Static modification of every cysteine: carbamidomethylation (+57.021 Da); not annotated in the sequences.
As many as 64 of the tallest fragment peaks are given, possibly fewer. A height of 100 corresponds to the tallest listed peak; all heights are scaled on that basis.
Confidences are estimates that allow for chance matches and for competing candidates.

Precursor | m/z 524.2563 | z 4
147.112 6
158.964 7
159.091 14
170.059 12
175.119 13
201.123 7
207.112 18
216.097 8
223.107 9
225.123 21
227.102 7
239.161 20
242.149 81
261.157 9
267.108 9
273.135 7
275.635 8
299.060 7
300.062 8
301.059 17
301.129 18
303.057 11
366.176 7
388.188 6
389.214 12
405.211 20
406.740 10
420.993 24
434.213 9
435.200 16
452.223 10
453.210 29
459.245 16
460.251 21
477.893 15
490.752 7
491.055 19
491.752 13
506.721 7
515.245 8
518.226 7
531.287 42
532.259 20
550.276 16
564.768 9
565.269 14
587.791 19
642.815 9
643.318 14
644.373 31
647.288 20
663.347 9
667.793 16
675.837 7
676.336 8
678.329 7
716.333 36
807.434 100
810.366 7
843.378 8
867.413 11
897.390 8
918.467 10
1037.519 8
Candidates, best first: {"HEVSPLPCHAVGPYSCKR": 0.99}
Mods: only the fixed ones
Molecular formula: C90H140N28O26S2
Bond coverage: 11 of 17
Source protein: NF-X1-type zinc finger protein NFXL1 (NFXL1, Q6ZNB6)
Residues: 645-662
Taxon: Homo sapiens
Measured neutral mass: 2092.996 Da
Peak identities: 716.333: y12^2+; 453.210: b4; 532.259: b5-H2O; 587.791: y10^2+; 435.200: b4-H2O; 477.893: y12^3+; 643.318: b12^2+ isotope; 175.119: y1; 867.413: y7; 642.815: b12^2+; 267.108: b2; 434.213: y7^2+; 564.768: b10^2+; 663.347: b6; 275.635: b5^2+; 1037.519: y9; 366.176: b3

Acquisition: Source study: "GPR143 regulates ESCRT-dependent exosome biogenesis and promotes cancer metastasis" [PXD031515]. Organism: Homo sapiens. For these measurements the instrument was Q Exactive.